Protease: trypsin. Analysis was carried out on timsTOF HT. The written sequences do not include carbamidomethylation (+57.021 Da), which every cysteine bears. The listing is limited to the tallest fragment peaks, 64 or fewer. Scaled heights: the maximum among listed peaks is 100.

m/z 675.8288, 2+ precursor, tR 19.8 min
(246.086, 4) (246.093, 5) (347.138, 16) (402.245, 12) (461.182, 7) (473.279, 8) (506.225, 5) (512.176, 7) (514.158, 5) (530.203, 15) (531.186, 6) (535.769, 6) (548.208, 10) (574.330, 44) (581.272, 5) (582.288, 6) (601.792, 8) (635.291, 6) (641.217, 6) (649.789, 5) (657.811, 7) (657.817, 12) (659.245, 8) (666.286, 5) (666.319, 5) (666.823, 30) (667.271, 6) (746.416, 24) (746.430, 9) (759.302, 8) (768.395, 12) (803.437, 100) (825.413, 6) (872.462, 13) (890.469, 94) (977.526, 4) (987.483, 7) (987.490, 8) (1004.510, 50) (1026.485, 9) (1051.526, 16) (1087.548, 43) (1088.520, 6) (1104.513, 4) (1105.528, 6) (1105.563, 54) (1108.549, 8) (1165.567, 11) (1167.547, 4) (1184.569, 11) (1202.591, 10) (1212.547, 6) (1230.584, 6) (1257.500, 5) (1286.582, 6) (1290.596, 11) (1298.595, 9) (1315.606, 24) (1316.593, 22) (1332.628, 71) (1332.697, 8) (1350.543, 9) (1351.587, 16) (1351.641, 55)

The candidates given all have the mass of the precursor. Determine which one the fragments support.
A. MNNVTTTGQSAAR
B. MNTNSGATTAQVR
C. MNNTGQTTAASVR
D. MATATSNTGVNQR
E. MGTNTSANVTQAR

Answer: B
The matched b and y ions number 2 for A, 12 for B, 4 for C, 0 for D and 1 for E.

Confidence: 99%
Labelled peaks: 402.25 [y(3)], 473.28 [y(4)], 574.33 [y(5)], 746.42 [y(7)], 803.44 [y(8)], 890.47 [y(9)], 1004.51 [y(10)], 1105.56 [y(11)], 246.09 [b(2)], 347.14 [b(3)], 461.18 [b(4)], 548.21 [b(5)], 872.46 [y(9)-H2O], 987.48 [y(10)-NH3], 1087.55 [y(11)-H2O], 1088.52 [y(11)-NH3], 1202.59 [y(12)-NH3], 601.79 [y(12)-NH3 2+], 530.20 [b(5)-H2O], 531.19 [b(5)-NH3], 659.25 [b(7)-NH3], 759.30 [b(8)-H2O], 666.82 [parent-H2O 2+]